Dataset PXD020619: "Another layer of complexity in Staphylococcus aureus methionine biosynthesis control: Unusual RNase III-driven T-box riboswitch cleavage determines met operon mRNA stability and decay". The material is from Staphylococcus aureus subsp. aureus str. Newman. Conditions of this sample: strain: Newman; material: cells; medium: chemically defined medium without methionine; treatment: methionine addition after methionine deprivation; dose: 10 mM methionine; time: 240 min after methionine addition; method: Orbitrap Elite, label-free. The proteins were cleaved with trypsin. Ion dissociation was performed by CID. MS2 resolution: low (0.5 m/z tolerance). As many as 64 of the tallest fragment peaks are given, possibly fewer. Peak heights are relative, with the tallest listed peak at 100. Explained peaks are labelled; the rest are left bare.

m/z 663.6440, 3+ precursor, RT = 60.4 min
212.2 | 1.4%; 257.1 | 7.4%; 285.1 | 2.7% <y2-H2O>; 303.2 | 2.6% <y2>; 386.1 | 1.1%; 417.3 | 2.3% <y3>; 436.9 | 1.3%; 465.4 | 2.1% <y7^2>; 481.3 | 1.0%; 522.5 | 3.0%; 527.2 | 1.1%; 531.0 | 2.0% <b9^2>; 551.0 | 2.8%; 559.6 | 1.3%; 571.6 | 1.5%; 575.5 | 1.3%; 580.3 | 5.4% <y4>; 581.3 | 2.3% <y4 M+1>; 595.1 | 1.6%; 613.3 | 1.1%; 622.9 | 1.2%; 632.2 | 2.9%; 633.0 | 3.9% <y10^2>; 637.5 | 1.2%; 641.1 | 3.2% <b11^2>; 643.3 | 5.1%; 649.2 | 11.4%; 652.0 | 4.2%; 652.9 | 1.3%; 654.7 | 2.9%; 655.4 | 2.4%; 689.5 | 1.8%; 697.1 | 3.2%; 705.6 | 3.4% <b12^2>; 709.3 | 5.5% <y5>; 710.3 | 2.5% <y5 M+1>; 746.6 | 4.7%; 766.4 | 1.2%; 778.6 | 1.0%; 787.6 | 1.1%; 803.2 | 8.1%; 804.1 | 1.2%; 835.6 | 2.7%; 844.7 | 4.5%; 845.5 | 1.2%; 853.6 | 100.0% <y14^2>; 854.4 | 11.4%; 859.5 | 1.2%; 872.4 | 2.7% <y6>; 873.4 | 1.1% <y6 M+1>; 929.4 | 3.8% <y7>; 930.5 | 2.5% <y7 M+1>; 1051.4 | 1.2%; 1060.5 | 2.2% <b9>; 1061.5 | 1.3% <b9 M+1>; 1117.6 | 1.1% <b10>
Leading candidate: (cam)-KPPFPTDGYGYEYNQR
Est. probability: 45%
Not ruled out: K(cam)PPFPTDGYGYEYNQR (20%); other (35%)
These differ only in where the modification sits.
Precursor neutral mass: 1987.910 Da